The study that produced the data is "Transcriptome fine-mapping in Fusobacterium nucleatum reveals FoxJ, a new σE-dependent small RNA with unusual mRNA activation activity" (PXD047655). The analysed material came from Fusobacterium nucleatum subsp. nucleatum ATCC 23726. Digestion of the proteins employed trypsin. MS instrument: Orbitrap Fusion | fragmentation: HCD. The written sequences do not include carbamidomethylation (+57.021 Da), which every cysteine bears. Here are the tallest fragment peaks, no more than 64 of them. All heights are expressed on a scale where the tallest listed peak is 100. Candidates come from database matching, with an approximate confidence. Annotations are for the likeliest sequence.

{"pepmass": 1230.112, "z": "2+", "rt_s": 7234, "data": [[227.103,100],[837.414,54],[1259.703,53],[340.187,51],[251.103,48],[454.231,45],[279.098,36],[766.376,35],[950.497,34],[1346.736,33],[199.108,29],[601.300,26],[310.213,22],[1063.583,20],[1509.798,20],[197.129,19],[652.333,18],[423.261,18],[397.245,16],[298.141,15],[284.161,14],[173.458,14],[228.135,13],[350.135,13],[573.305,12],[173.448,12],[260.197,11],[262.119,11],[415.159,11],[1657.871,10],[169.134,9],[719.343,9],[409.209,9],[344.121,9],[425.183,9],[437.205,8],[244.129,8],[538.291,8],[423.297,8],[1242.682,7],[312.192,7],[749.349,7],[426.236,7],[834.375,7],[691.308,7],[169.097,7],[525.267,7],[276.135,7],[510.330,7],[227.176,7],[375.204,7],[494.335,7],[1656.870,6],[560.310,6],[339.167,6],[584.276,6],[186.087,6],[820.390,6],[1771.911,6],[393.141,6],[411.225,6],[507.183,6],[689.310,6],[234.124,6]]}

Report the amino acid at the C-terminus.
Lysine [K].

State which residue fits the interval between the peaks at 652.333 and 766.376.
The distance between the peaks is 114.043, which fits the residue mass of asparagine (N), 114.043.

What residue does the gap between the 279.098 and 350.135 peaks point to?
Observed difference: 71.037. Matching residue: alanine (A). Residue mass: 71.037.

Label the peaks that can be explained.
260.197 (y2); 423.261 (y3); 538.291 (y4); 652.333 (y5); 766.376 (y6); 837.414 (y7); 950.497 (y8); 1063.583 (y9); 1259.703 (y11); 1346.736 (y12); 1509.798 (y13); 1656.870 (y14); 279.098 (b2); 350.135 (b3); 689.310 (b6); 749.349 (y6-NH3); 820.390 (y7-NH3); 1242.682 (y11-NH3); 251.103 (a2); 169.097 (int. AP); 169.134 (int. PV-CO); 186.087 (int. AN); 197.129 (int. PV); 199.108 (int. PE-CO); 227.103 (int. PE); 227.176 (int. II); 228.135 (int. LN); 234.124 (int. NF-CO); 262.119 (int. NF); 284.161 (int. SPV); 298.141 (int. APE); 310.213 (int. PVI); 340.187 (int. PEL); 344.121 (int. NND); 375.204 (int. LNF); 393.141 (int. NDY); 397.245 (int. SPVI); 411.225 (int. APEL); 415.159 (int. ANND); 423.297 (int. PVII); 425.183 (int. NFY); 454.231 (int. PELN); 494.335 (int. PVIIA); 507.183 (int. NNDY); 601.300 (int. PELNF); 1657.871 (y14 iso1)

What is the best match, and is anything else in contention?
DYAPELNFYSPVIIANNDYLK
Confidence: firm

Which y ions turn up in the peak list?
y2, y3, y4, y5, y6, y7, y8, y9, y11, y12, y13 and y14.

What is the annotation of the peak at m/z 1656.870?
m/z 1656.870 is assigned as y14, that is, the last 14 residues (FYSPVIIANNDYLK), charge 1+.